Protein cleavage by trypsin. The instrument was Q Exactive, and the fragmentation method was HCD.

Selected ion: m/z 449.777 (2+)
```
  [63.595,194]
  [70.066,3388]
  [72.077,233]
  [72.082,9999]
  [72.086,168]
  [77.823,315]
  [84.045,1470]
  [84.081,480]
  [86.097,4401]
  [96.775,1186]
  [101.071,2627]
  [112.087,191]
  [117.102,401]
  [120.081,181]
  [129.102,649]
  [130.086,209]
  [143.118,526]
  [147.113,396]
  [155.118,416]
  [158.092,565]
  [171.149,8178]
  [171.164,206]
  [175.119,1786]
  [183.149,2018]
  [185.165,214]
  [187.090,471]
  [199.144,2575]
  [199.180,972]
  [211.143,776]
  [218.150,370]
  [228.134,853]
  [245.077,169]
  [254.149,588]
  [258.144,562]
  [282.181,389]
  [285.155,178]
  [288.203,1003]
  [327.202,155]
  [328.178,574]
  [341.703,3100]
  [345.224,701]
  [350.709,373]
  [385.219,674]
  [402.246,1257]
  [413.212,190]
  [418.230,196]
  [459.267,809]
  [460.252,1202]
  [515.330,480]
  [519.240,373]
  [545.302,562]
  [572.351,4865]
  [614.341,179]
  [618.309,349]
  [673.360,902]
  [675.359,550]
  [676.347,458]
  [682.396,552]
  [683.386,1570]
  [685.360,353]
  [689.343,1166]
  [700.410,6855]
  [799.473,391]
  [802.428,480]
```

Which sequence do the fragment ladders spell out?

The precursor at m/z 449.777, charge 2+, has a neutral mass of 897.539 Da.

y series | from C-terminus | start H2O + H+ (19.018):
y1 175.119: +156.101 = R
y2 288.203: +113.084 = L/I
y3 402.246: +114.043 = N
y4 515.330: +113.084 = L/I
y5 572.351: +57.021 = G
y6 700.410: +128.059 = Q
y7 799.473: +99.063 = V
From: last y ion; to: whole peptide (MH+); difference: 99.07 = V

Reading from the N-terminal end, the b series starts at a proton (1.007):
b2 199.144: +198.137 = possibly V + V
b3 327.202: +128.058 = Q

VVQGINLR matches; calculated mass 897.540 Da. These steps cannot tell L from I.

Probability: 99%
Assigned peaks:
- immonium V, 72.082
- a2, 171.149
- y6, 700.410
- y5, 572.351
- immonium L/I, 86.097
- immonium Q, 101.071
- b2, 199.144
- y1, 175.119
- y6-NH3, 683.386
- immonium Q-NH3, 84.045
- y3, 402.246
- y2, 288.203
- int(VQ), 228.134
- y3-NH3, 385.219
- y1-NH3, 158.092
- y4, 515.330
- y7, 799.473
- y6++, 350.709
- immonium R-NH3, 112.087
- int(QGIN), 413.212
- int(VQG), 285.155
- b3, 327.202